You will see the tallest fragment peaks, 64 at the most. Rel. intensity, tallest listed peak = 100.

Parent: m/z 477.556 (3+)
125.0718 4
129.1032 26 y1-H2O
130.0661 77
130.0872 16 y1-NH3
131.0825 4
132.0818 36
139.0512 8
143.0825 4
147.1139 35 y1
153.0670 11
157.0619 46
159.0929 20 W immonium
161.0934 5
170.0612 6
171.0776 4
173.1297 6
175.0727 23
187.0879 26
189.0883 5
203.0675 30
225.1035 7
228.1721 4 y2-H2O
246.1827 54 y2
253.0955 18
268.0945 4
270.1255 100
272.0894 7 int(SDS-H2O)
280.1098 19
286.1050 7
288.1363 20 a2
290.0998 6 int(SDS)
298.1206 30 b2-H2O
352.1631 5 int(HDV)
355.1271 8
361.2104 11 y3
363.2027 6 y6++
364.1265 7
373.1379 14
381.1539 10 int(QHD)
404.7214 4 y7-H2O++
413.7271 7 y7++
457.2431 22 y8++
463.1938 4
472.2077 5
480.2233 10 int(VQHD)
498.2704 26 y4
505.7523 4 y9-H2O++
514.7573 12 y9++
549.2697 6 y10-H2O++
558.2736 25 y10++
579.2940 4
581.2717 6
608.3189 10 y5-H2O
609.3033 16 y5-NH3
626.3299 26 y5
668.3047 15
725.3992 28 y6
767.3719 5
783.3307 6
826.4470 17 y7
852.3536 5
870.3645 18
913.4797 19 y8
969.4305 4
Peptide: EWSDSTVQHDVK
Chance of being right: 0.99
Other candidates: none close
Chemical formula: C61H91N17O23
Intensity explained: 47%
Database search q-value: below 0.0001
Measured neutral mass: 1429.646 Da
Stretches of unproven order: E1-W2

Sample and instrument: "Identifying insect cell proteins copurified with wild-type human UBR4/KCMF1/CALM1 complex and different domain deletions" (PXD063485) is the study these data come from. Sample species: Trichoplusia ni. Sample conditions: strain: High Five cells; material: purified recombinant human UBR4/KCMF1/CALM1 complex with copurified insect proteins; extract: HisTrap affinity and size-exclusion purification. Proteins were proteolysed with trypsin. Fragmentation: HCD; instrument: Orbitrap Exploris 480.